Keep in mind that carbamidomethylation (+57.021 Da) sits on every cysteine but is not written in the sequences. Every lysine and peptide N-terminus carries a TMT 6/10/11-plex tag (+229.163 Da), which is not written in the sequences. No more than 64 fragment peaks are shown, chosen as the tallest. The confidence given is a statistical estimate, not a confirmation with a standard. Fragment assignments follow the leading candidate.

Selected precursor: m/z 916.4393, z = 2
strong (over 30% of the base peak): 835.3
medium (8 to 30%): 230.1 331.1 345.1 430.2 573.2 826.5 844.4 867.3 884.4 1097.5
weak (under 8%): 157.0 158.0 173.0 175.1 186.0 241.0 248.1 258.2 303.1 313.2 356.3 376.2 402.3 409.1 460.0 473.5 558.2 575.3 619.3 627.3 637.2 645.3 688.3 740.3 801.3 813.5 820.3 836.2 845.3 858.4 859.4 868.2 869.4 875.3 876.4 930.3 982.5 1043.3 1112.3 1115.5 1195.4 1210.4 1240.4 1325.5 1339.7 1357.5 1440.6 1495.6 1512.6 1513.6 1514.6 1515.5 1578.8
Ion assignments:
- y1-H2O, 157.0
- y1-NH3, 158.0
- y1, 175.1
- a1, 303.1
- b1, 331.1
- a2, 402.3
- y3, 409.1
- b2, 430.2
- b3, 558.2
- b4-H3PO4, 627.3
- y5, 637.2
- b5-H3PO4, 740.3
- b5-H2O, 820.3
- prec-H3PO4^2, 867.3
- b6-H3PO4, 869.4
- b7-H3PO4, 982.5
- b8-H3PO4, 1097.5
- b8, 1195.4
- b10-H3PO4, 1325.5
ID: TVQS(+79.97)LEIDLDSM(+15.99)R
ID confidence: 99%
Modifications: phosphorylation on S4 and oxidation on M12; Chemical formula: C70[13C]4H128N18[15N]O30PS; Error: +0.2 ppm; Share of listed intensity explained: 28%; Backbone bonds with an ion: 6 of 12; Source protein: Keratin, type I cytoskeletal 18 (KRT18, P05783); Species: Homo sapiens; Observed mass: 1830.864 Da; Residues the ladder does not order: S4-D8, L9-D10, S11-M12

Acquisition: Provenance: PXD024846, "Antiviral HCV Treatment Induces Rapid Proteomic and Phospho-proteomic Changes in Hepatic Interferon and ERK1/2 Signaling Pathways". The sample material stems from Homo sapiens. Sample conditions: material: liver biopsy; clinical group: chronic hepatitis C virus infection; treatment: before and after direct-acting antiviral therapy mixed in TMT plex. Spectra were acquired on Orbitrap Fusion. Fragment masses are of low resolution, good to about 0.5 m/z.